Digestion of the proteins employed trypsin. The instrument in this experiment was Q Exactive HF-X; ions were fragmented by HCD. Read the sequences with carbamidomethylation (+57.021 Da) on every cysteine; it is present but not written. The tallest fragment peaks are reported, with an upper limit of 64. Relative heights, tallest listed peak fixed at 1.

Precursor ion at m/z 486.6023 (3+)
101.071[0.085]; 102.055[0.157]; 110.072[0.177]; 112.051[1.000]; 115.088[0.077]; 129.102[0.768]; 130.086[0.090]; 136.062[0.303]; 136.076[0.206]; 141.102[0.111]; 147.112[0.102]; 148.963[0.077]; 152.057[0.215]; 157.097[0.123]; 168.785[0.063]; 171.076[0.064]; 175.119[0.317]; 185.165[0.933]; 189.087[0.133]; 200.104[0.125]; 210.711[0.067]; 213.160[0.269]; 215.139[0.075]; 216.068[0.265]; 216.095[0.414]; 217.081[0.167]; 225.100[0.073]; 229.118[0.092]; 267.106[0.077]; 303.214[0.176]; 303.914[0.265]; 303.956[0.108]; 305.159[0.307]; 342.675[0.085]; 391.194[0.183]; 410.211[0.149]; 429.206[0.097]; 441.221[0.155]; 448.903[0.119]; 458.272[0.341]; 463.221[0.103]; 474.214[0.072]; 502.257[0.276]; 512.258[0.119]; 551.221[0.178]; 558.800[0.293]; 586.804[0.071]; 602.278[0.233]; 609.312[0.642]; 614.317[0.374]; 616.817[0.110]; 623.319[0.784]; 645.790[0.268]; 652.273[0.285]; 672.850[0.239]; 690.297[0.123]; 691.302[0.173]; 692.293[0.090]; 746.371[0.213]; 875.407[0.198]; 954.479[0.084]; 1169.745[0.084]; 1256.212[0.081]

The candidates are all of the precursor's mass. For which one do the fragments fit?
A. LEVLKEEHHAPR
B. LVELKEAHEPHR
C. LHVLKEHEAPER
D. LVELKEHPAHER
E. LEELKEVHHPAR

Final answer: D, LVELKEHPAHER. Matched b and y ions by option: 6 for A, 8 for B, 2 for C, 12 for D and 2 for E.

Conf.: 0.99
What each peak is:
ion	m/z
imm(E)	102.06
imm(H)	110.07
y1	175.12
a2	185.17
b2	213.16
y5 2+	305.16
y7-H2O 2+	429.21
y3	441.22
y11 3+	448.90
y8 2+	502.26
y4	512.26
y9 2+	558.80
y5	609.31
y10-H2O 2+	614.32
y10 2+	623.32
y11 2+	672.85
y6	746.37
y7	875.41
Another precursor seems to contribute: TDKDTEITCSER/3 at m/z 485.55, with b2 217.08, y3 391.19, y4 551.22, y5 652.27, b6 690.30